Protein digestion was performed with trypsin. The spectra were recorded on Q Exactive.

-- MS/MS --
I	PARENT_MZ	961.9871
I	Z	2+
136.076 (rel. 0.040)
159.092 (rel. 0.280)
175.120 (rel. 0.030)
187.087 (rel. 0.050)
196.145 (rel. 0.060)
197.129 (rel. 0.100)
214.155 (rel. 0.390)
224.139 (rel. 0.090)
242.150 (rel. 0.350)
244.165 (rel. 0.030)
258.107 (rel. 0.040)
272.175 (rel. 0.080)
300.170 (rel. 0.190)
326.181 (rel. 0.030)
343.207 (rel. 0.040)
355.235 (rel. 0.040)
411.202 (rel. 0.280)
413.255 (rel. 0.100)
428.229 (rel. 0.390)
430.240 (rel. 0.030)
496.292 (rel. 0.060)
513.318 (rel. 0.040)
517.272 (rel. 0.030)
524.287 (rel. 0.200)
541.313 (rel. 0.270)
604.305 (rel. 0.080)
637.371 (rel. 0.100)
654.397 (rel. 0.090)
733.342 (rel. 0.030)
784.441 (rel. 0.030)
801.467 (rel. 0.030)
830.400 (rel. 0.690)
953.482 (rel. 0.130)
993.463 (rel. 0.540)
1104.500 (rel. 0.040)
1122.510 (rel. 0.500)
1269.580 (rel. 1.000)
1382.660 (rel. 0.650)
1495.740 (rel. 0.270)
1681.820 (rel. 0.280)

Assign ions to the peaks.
{"y1": 175.12, "y3": 343.21, "y4": 430.24, "y5": 517.27, "y6": 604.31, "y7": 733.34, "y8": 830.40, "y9": 993.46, "y10": 1122.51, "y11": 1269.58, "y12": 1382.66, "y13": 1495.74, "y14": 1681.82, "b2": 242.15, "b3": 428.23, "b4": 541.31, "b5": 654.40, "b6": 801.47, "y3-NH3": 326.18, "y10-H2O": 1104.50, "b2-H2O": 224.14, "b3-NH3": 411.20, "b4-NH3": 524.29, "b5-NH3": 637.37, "b6-NH3": 784.44, "a2": 214.16, "a4": 513.32, "int. IW-CO": 272.18, "int. IW": 300.17, "int. IWL": 413.26, "imm(Y)": 136.08, "imm(W)": 159.09}

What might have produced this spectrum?
QIWLLFEYPESSSPAR (0.99)

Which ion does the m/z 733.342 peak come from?
m/z 733.342 represents y7, namely the last 7 residues (ESSSPAR), charge 1+.

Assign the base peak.
mz=1269.580; ion=y11; description=the last 11 residues (FEYPESSSPAR), charge 1+